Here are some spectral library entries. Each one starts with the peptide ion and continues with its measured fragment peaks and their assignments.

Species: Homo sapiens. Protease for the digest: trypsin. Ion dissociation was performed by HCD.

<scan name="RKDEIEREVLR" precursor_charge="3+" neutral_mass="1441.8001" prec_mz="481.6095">
<peakList>
<Peak productMz="101.072" intensity="6"/>
<Peak productMz="104.053" intensity="6"/>
<Peak productMz="110.072" intensity="7"/>
<Peak productMz="112.087" intensity="5" assignment="R-NH3 immonium"/>
<Peak productMz="115.087" intensity="4"/>
<Peak productMz="129.102" intensity="20"/>
<Peak productMz="136.076" intensity="30"/>
<Peak productMz="146.060" intensity="8"/>
<Peak productMz="147.113" intensity="4"/>
<Peak productMz="157.109" intensity="5" assignment="y1-H2O"/>
<Peak productMz="158.093" intensity="5" assignment="y1-NH3"/>
<Peak productMz="159.092" intensity="6"/>
<Peak productMz="170.060" intensity="5"/>
<Peak productMz="175.119" intensity="29" assignment="y1"/>
<Peak productMz="191.082" intensity="4"/>
<Peak productMz="201.123" intensity="5"/>
<Peak productMz="212.102" intensity="5"/>
<Peak productMz="233.092" intensity="13"/>
<Peak productMz="235.144" intensity="5"/>
<Peak productMz="240.098" intensity="4"/>
<Peak productMz="243.147" intensity="6"/>
<Peak productMz="250.118" intensity="86"/>
<Peak productMz="261.087" intensity="4"/>
<Peak productMz="278.113" intensity="32"/>
<Peak productMz="307.684" intensity="6"/>
<Peak productMz="336.711" intensity="8" assignment="y5^2"/>
<Peak productMz="377.182" intensity="22"/>
<Peak productMz="384.202" intensity="5"/>
<Peak productMz="385.848" intensity="4"/>
<Peak productMz="400.230" intensity="15" assignment="b3"/>
<Peak productMz="404.227" intensity="6"/>
<Peak productMz="411.186" intensity="4"/>
<Peak productMz="424.683" intensity="7"/>
<Peak productMz="433.197" intensity="22"/>
<Peak productMz="457.776" intensity="16" assignment="y7^2"/>
<Peak productMz="461.927" intensity="9"/>
<Peak productMz="464.250" intensity="5" assignment="b7^2"/>
<Peak productMz="468.255" intensity="6"/>
<Peak productMz="470.259" intensity="5"/>
<Peak productMz="473.230" intensity="9"/>
<Peak productMz="473.673" intensity="6"/>
<Peak productMz="475.610" intensity="6"/>
<Peak productMz="475.933" intensity="54" assignment="p-NH3^3"/>
<Peak productMz="485.283" intensity="51"/>
<Peak productMz="516.314" intensity="6" assignment="y4"/>
<Peak productMz="517.310" intensity="6"/>
<Peak productMz="522.296" intensity="25" assignment="y8^2"/>
<Peak productMz="528.776" intensity="7" assignment="b8^2"/>
<Peak productMz="529.273" intensity="11" assignment="b4"/>
<Peak productMz="541.309" intensity="20"/>
<Peak productMz="578.311" intensity="9" assignment="b9^2"/>
<Peak productMz="579.812" intensity="8" assignment="y9^2"/>
<Peak productMz="586.330" intensity="88"/>
<Peak productMz="620.853" intensity="8"/>
<Peak productMz="634.850" intensity="16" assignment="b10^2"/>
<Peak productMz="641.313" intensity="10"/>
<Peak productMz="643.857" intensity="16" assignment="y10^2"/>
<Peak productMz="655.387" intensity="4" assignment="y5-NH3"/>
<Peak productMz="667.390" intensity="5"/>
<Peak productMz="685.398" intensity="100"/>
<Peak productMz="692.380" intensity="15"/>
<Peak productMz="771.398" intensity="4" assignment="b6"/>
<Peak productMz="772.364" intensity="5"/>
<Peak productMz="858.447" intensity="18"/>
</peakList>
</scan>
Conf.: 99%

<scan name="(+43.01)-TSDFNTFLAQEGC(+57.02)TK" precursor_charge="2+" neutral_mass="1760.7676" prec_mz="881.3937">
<peakList>
<Peak productMz="120.082" intensity="36" assignment="F immonium"/>
<Peak productMz="130.087" intensity="14" assignment="y1-NH3"/>
<Peak productMz="145.061" intensity="80" assignment="b1"/>
<Peak productMz="147.113" intensity="20" assignment="y1"/>
<Peak productMz="164.352" intensity="11"/>
<Peak productMz="177.035" intensity="11"/>
<Peak productMz="186.127" intensity="14"/>
<Peak productMz="261.035" intensity="14"/>
<Peak productMz="262.119" intensity="19" assignment="int. FN"/>
<Peak productMz="304.113" intensity="26"/>
<Peak productMz="347.121" intensity="69" assignment="b3"/>
<Peak productMz="465.212" intensity="80" assignment="y4"/>
<Peak productMz="465.953" intensity="20"/>
<Peak productMz="494.188" intensity="19" assignment="b4"/>
<Peak productMz="496.989" intensity="35"/>
<Peak productMz="555.493" intensity="19"/>
<Peak productMz="594.257" intensity="58" assignment="y5"/>
<Peak productMz="678.932" intensity="28"/>
<Peak productMz="691.268" intensity="31" assignment="b6-H2O"/>
<Peak productMz="705.287" intensity="31" assignment="y6-NH3"/>
<Peak productMz="722.318" intensity="24" assignment="y6"/>
<Peak productMz="793.352" intensity="73" assignment="y7"/>
<Peak productMz="888.522" intensity="21"/>
<Peak productMz="906.441" intensity="100" assignment="y8"/>
<Peak productMz="1020.336" intensity="21"/>
<Peak productMz="1053.505" intensity="70" assignment="y9"/>
<Peak productMz="1154.564" intensity="34" assignment="y10"/>
<Peak productMz="1514.728" intensity="22"/>
</peakList>
</scan>
Conf.: 99%

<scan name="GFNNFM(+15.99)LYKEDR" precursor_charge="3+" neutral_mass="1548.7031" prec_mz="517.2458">
<peakList>
<Peak productMz="120.082" intensity="90" assignment="F immonium"/>
<Peak productMz="129.103" intensity="4"/>
<Peak productMz="136.077" intensity="8" assignment="Y immonium"/>
<Peak productMz="175.120" intensity="19" assignment="y1"/>
<Peak productMz="177.104" intensity="100" assignment="a2"/>
<Peak productMz="184.073" intensity="5"/>
<Peak productMz="205.099" intensity="14" assignment="b2"/>
<Peak productMz="212.068" intensity="5"/>
<Peak productMz="214.088" intensity="4"/>
<Peak productMz="217.099" intensity="3"/>
<Peak productMz="229.095" intensity="14" assignment="int. NN"/>
<Peak productMz="234.125" intensity="4" assignment="int. FN-CO"/>
<Peak productMz="262.120" intensity="4" assignment="int. FN"/>
<Peak productMz="274.147" intensity="2" assignment="y4^2"/>
<Peak productMz="290.148" intensity="19" assignment="y2"/>
<Peak productMz="295.113" intensity="4" assignment="int. FM(+15.99)"/>
<Peak productMz="342.110" intensity="2"/>
<Peak productMz="345.156" intensity="2"/>
<Peak productMz="355.678" intensity="3" assignment="y5^2"/>
<Peak productMz="359.137" intensity="6"/>
<Peak productMz="376.165" intensity="7" assignment="int. FNN"/>
<Peak productMz="399.131" intensity="2"/>
<Peak productMz="412.223" intensity="4" assignment="y6^2"/>
<Peak productMz="419.191" intensity="16" assignment="y3"/>
<Peak productMz="437.861" intensity="2"/>
<Peak productMz="453.741" intensity="7" assignment="y7-CH4SO^2"/>
<Peak productMz="454.237" intensity="2"/>
<Peak productMz="485.741" intensity="9" assignment="y7^2"/>
<Peak productMz="486.888" intensity="2"/>
<Peak productMz="506.172" intensity="4"/>
<Peak productMz="523.196" intensity="3"/>
<Peak productMz="527.275" intensity="8" assignment="y8-CH4SO^2"/>
<Peak productMz="532.265" intensity="3"/>
<Peak productMz="547.287" intensity="17" assignment="y4"/>
<Peak productMz="559.276" intensity="19" assignment="y8^2"/>
<Peak productMz="564.263" intensity="2"/>
<Peak productMz="567.270" intensity="2"/>
<Peak productMz="575.784" intensity="4"/>
<Peak productMz="584.298" intensity="9" assignment="y9-CH4SO^2"/>
<Peak productMz="589.291" intensity="4"/>
<Peak productMz="589.783" intensity="3"/>
<Peak productMz="599.270" intensity="3"/>
<Peak productMz="607.784" intensity="5" assignment="y9-NH3^2"/>
<Peak productMz="608.278" intensity="3"/>
<Peak productMz="616.296" intensity="16" assignment="y9^2"/>
<Peak productMz="621.291" intensity="3"/>
<Peak productMz="621.790" intensity="4" assignment="b10-H2O^2"/>
<Peak productMz="624.296" intensity="5"/>
<Peak productMz="632.806" intensity="19"/>
<Peak productMz="641.320" intensity="20" assignment="y10-CH4SO^2"/>
<Peak productMz="647.288" intensity="3"/>
<Peak productMz="652.798" intensity="2"/>
<Peak productMz="656.293" intensity="5"/>
<Peak productMz="664.805" intensity="18" assignment="y10-NH3^2"/>
<Peak productMz="673.319" intensity="30" assignment="y10^2"/>
<Peak productMz="710.352" intensity="26" assignment="y5"/>
<Peak productMz="720.326" intensity="3"/>
<Peak productMz="823.438" intensity="20" assignment="y6"/>
<Peak productMz="833.410" intensity="2"/>
<Peak productMz="906.475" intensity="16" assignment="y7-CH4SO"/>
<Peak productMz="970.479" intensity="9" assignment="y7"/>
<Peak productMz="1053.537" intensity="6"/>
<Peak productMz="1117.559" intensity="4"/>
<Peak productMz="1118.527" intensity="2"/>
</peakList>
</scan>
Conf.: 99%

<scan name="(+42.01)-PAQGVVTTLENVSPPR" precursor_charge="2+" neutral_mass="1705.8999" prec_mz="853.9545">
<peakList>
<Peak productMz="112.075" intensity="44" assignment="a1"/>
<Peak productMz="114.011" intensity="8"/>
<Peak productMz="127.939" intensity="8"/>
<Peak productMz="129.101" intensity="8"/>
<Peak productMz="142.788" intensity="13"/>
<Peak productMz="145.356" intensity="10"/>
<Peak productMz="145.497" intensity="8"/>
<Peak productMz="149.339" intensity="8"/>
<Peak productMz="150.388" intensity="8"/>
<Peak productMz="150.510" intensity="8"/>
<Peak productMz="162.046" intensity="9"/>
<Peak productMz="183.111" intensity="20" assignment="a2"/>
<Peak productMz="193.096" intensity="25" assignment="b2-H2O"/>
<Peak productMz="193.577" intensity="8"/>
<Peak productMz="194.226" intensity="8"/>
<Peak productMz="196.095" intensity="10"/>
<Peak productMz="211.106" intensity="19" assignment="b2"/>
<Peak productMz="228.132" intensity="10"/>
<Peak productMz="232.290" intensity="8"/>
<Peak productMz="244.640" intensity="8"/>
<Peak productMz="246.872" intensity="9"/>
<Peak productMz="303.608" intensity="9"/>
<Peak productMz="311.171" intensity="10" assignment="a3"/>
<Peak productMz="339.165" intensity="35" assignment="b3"/>
<Peak productMz="369.221" intensity="40" assignment="y3"/>
<Peak productMz="370.637" intensity="9"/>
<Peak productMz="385.572" intensity="8"/>
<Peak productMz="385.619" intensity="8"/>
<Peak productMz="386.300" intensity="9"/>
<Peak productMz="396.186" intensity="68" assignment="b4"/>
<Peak productMz="456.260" intensity="18" assignment="y4"/>
<Peak productMz="467.263" intensity="18" assignment="a5"/>
<Peak productMz="475.128" intensity="8"/>
<Peak productMz="495.253" intensity="40" assignment="b5"/>
<Peak productMz="573.083" intensity="9"/>
<Peak productMz="579.872" intensity="8"/>
<Peak productMz="581.247" intensity="8"/>
<Peak productMz="594.329" intensity="24" assignment="b6"/>
<Peak productMz="607.315" intensity="8"/>
<Peak productMz="629.436" intensity="8"/>
<Peak productMz="632.838" intensity="10"/>
<Peak productMz="669.380" intensity="17" assignment="y6"/>
<Peak productMz="695.371" intensity="9" assignment="b7"/>
<Peak productMz="769.439" intensity="9"/>
<Peak productMz="783.653" intensity="8"/>
<Peak productMz="798.427" intensity="18"/>
<Peak productMz="911.509" intensity="16" assignment="y8"/>
<Peak productMz="1012.568" intensity="21"/>
<Peak productMz="1027.948" intensity="9"/>
<Peak productMz="1047.562" intensity="9"/>
<Peak productMz="1098.590" intensity="10"/>
<Peak productMz="1113.586" intensity="77" assignment="y10"/>
<Peak productMz="1212.705" intensity="100"/>
<Peak productMz="1221.453" intensity="12"/>
<Peak productMz="1243.026" intensity="10"/>
<Peak productMz="1251.694" intensity="10"/>
<Peak productMz="1261.655" intensity="10"/>
<Peak productMz="1263.943" intensity="10"/>
<Peak productMz="1311.766" intensity="20"/>
<Peak productMz="1338.760" intensity="24"/>
<Peak productMz="1368.805" intensity="51"/>
<Peak productMz="1484.631" intensity="12"/>
<Peak productMz="1496.881" intensity="21"/>
<Peak productMz="1607.115" intensity="13"/>
</peakList>
</scan>
Conf.: 99%

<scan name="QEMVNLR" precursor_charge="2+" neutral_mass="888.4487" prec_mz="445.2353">
<peakList>
<Peak productMz="129.067" intensity="3"/>
<Peak productMz="149.047" intensity="8"/>
<Peak productMz="167.057" intensity="9"/>
<Peak productMz="167.083" intensity="4"/>
<Peak productMz="171.151" intensity="12"/>
<Peak productMz="175.121" intensity="15" assignment="y1"/>
<Peak productMz="195.078" intensity="8"/>
<Peak productMz="199.146" intensity="3"/>
<Peak productMz="200.141" intensity="2" assignment="int. NL-CO"/>
<Peak productMz="203.124" intensity="8"/>
<Peak productMz="212.105" intensity="20"/>
<Peak productMz="213.089" intensity="7"/>
<Peak productMz="214.121" intensity="1" assignment="int. VN"/>
<Peak productMz="223.067" intensity="2"/>
<Peak productMz="225.045" intensity="4"/>
<Peak productMz="228.137" intensity="2" assignment="int. NL"/>
<Peak productMz="230.116" intensity="7" assignment="a2"/>
<Peak productMz="240.100" intensity="16" assignment="b2-H2O"/>
<Peak productMz="241.084" intensity="8" assignment="b2-NH3"/>
<Peak productMz="258.111" intensity="5" assignment="b2"/>
<Peak productMz="271.179" intensity="3" assignment="y2-NH3"/>
<Peak productMz="278.117" intensity="1"/>
<Peak productMz="288.206" intensity="12" assignment="y2"/>
<Peak productMz="292.682" intensity="1"/>
<Peak productMz="296.127" intensity="3"/>
<Peak productMz="308.171" intensity="1" assignment="y5-NH3^2"/>
<Peak productMz="314.175" intensity="3"/>
<Peak productMz="316.684" intensity="3" assignment="y5^2"/>
<Peak productMz="324.990" intensity="2"/>
<Peak productMz="335.210" intensity="5"/>
<Peak productMz="341.021" intensity="9"/>
<Peak productMz="343.001" intensity="3"/>
<Peak productMz="344.130" intensity="1"/>
<Peak productMz="345.163" intensity="3" assignment="int. MVN"/>
<Peak productMz="359.032" intensity="91"/>
<Peak productMz="368.195" intensity="2"/>
<Peak productMz="371.142" intensity="5" assignment="b3-H2O"/>
<Peak productMz="372.126" intensity="13" assignment="b3-NH3"/>
<Peak productMz="385.224" intensity="8" assignment="y3-NH3"/>
<Peak productMz="389.153" intensity="1" assignment="b3"/>
<Peak productMz="402.250" intensity="62" assignment="y3"/>
<Peak productMz="412.724" intensity="1"/>
<Peak productMz="413.218" intensity="5"/>
<Peak productMz="427.225" intensity="6"/>
<Peak productMz="428.218" intensity="1"/>
<Peak productMz="429.093" intensity="7"/>
<Peak productMz="436.231" intensity="100" assignment="p-H2O^2"/>
<Peak productMz="443.201" intensity="3"/>
<Peak productMz="464.256" intensity="4"/>
<Peak productMz="470.211" intensity="3" assignment="b4-H2O"/>
<Peak productMz="471.202" intensity="1"/>
<Peak productMz="484.293" intensity="3" assignment="y4-NH3"/>
<Peak productMz="501.320" intensity="53" assignment="y4"/>
<Peak productMz="512.290" intensity="3"/>
<Peak productMz="577.340" intensity="6"/>
<Peak productMz="584.256" intensity="5" assignment="b5-H2O"/>
<Peak productMz="615.335" intensity="2" assignment="y5-NH3"/>
<Peak productMz="632.362" intensity="66" assignment="y5"/>
<Peak productMz="691.367" intensity="1"/>
<Peak productMz="692.367" intensity="24"/>
<Peak productMz="697.342" intensity="2" assignment="b6-H2O"/>
<Peak productMz="743.395" intensity="2" assignment="y6-H2O"/>
<Peak productMz="761.405" intensity="11" assignment="y6"/>
<Peak productMz="791.437" intensity="5"/>
</peakList>
</scan>
Conf.: 99%

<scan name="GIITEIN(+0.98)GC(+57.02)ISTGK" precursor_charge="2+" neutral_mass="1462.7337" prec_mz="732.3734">
<peakList>
<Peak productMz="129.102" intensity="17" assignment="y1-H2O"/>
<Peak productMz="136.075" intensity="9"/>
<Peak productMz="143.118" intensity="76" assignment="a2"/>
<Peak productMz="147.113" intensity="6" assignment="y1"/>
<Peak productMz="171.113" intensity="23" assignment="b2"/>
<Peak productMz="180.102" intensity="14"/>
<Peak productMz="185.092" intensity="4"/>
<Peak productMz="187.144" intensity="8" assignment="int. IT-CO"/>
<Peak productMz="197.128" intensity="11" assignment="int. IT-H2O"/>
<Peak productMz="203.102" intensity="6" assignment="int. TE-CO"/>
<Peak productMz="204.134" intensity="8" assignment="y2"/>
<Peak productMz="213.087" intensity="11" assignment="int. TE-H2O"/>
<Peak productMz="214.155" intensity="41"/>
<Peak productMz="215.139" intensity="16" assignment="int. IT"/>
<Peak productMz="231.097" intensity="18" assignment="int. TE"/>
<Peak productMz="239.174" intensity="7"/>
<Peak productMz="242.150" intensity="14"/>
<Peak productMz="284.197" intensity="20" assignment="b3"/>
<Peak productMz="305.182" intensity="7" assignment="y3"/>
<Peak productMz="326.172" intensity="12" assignment="int. ITE-H2O"/>
<Peak productMz="342.128" intensity="6"/>
<Peak productMz="344.181" intensity="10" assignment="int. ITE"/>
<Peak productMz="367.234" intensity="11" assignment="b4-H2O"/>
<Peak productMz="383.192" intensity="14"/>
<Peak productMz="385.246" intensity="13" assignment="b4"/>
<Peak productMz="392.214" intensity="28" assignment="y4"/>
<Peak productMz="401.205" intensity="9"/>
<Peak productMz="414.747" intensity="7"/>
<Peak productMz="441.198" intensity="5"/>
<Peak productMz="468.281" intensity="4"/>
<Peak productMz="475.733" intensity="6" assignment="y9^2"/>
<Peak productMz="486.296" intensity="6" assignment="a5"/>
<Peak productMz="491.177" intensity="5"/>
<Peak productMz="496.278" intensity="19" assignment="b5-H2O"/>
<Peak productMz="505.298" intensity="5" assignment="y5"/>
<Peak productMz="514.289" intensity="11" assignment="b5"/>
<Peak productMz="549.294" intensity="5"/>
<Peak productMz="556.289" intensity="9"/>
<Peak productMz="610.789" intensity="5"/>
<Peak productMz="611.294" intensity="17"/>
<Peak productMz="665.331" intensity="7" assignment="y6"/>
<Peak productMz="722.351" intensity="24" assignment="y7"/>
<Peak productMz="790.331" intensity="5"/>
<Peak productMz="791.322" intensity="7"/>
<Peak productMz="820.352" intensity="5" assignment="y8-NH3"/>
<Peak productMz="828.487" intensity="17"/>
<Peak productMz="829.480" intensity="5"/>
<Peak productMz="837.378" intensity="100" assignment="y8"/>
<Peak productMz="846.433" intensity="6"/>
<Peak productMz="890.396" intensity="4"/>
<Peak productMz="918.398" intensity="6"/>
<Peak productMz="950.462" intensity="84" assignment="y9"/>
<Peak productMz="1009.492" intensity="6"/>
<Peak productMz="1061.504" intensity="7"/>
<Peak productMz="1079.506" intensity="34" assignment="y10"/>
<Peak productMz="1097.589" intensity="11"/>
<Peak productMz="1111.574" intensity="11"/>
<Peak productMz="1112.559" intensity="5"/>
<Peak productMz="1162.534" intensity="4" assignment="y11-H2O"/>
<Peak productMz="1180.552" intensity="57" assignment="y11"/>
<Peak productMz="1220.579" intensity="10"/>
<Peak productMz="1221.583" intensity="41"/>
<Peak productMz="1223.561" intensity="5"/>
<Peak productMz="1293.631" intensity="7" assignment="y12"/>
</peakList>
</scan>
Conf.: 99%